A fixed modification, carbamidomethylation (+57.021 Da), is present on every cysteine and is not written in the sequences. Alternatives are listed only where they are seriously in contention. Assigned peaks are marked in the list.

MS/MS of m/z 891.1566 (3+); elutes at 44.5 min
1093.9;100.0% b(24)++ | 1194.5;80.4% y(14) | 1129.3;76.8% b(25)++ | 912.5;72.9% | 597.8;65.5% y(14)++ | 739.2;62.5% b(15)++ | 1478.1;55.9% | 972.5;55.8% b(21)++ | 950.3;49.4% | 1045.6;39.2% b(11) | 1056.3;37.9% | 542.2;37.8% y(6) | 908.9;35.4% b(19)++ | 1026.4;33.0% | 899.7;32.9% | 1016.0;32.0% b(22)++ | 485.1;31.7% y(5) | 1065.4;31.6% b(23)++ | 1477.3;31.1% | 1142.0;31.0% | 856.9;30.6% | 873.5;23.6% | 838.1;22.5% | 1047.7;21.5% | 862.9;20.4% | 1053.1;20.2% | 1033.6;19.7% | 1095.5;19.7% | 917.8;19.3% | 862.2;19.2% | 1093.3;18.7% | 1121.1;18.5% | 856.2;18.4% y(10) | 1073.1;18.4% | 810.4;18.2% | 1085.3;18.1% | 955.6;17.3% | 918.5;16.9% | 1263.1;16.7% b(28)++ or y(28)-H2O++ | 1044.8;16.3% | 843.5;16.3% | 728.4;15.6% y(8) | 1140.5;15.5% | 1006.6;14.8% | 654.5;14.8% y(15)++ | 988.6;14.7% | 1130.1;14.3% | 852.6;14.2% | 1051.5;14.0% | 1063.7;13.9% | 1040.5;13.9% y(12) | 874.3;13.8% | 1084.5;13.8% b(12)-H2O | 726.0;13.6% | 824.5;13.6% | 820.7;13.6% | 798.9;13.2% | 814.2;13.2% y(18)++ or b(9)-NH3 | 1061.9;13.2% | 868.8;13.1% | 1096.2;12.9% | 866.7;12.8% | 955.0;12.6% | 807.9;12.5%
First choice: KYLPSGGAGTLGFDIPGAIGASVGAPGIK - 90%
PTMs: none | Calculated mass: 2670.4381 Da | Share of listed intensity explained: 44% | Backbone bonds with an ion: 10 of 28 | Measured neutral mass: 2670.448 Da

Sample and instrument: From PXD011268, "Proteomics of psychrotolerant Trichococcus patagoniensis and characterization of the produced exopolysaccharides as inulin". Sampled organism(s): Trichococcus patagoniensis. The sample: strain: DSM 18806T; material: cells; treatment: growth at 30 °C; extract: French press lysate, in-gel tryptic digest; fraction: gel slice b. Digestion was done with trypsin. These are CID spectra acquired on LTQ Orbitrap. Expect fragment mass errors of up to 0.5 m/z.